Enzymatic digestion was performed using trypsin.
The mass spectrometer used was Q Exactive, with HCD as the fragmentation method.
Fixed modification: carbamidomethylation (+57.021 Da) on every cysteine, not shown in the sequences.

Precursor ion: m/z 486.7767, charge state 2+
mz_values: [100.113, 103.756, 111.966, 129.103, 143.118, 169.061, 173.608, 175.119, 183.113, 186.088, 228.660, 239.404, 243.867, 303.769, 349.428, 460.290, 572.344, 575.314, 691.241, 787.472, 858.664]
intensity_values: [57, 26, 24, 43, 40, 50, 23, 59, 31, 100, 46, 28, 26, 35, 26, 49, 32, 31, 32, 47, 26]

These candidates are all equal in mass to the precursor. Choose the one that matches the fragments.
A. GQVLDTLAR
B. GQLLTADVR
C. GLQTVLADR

Option A: GQVLDTLAR. Compare the matched b and y ions: 5 for A, 3 for B and 1 for C.

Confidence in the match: almost certain
Explained peaks:
175.119 → y1
460.290 → y4
575.314 → y5
787.472 → y7
186.088 → b2
169.061 → b2-NH3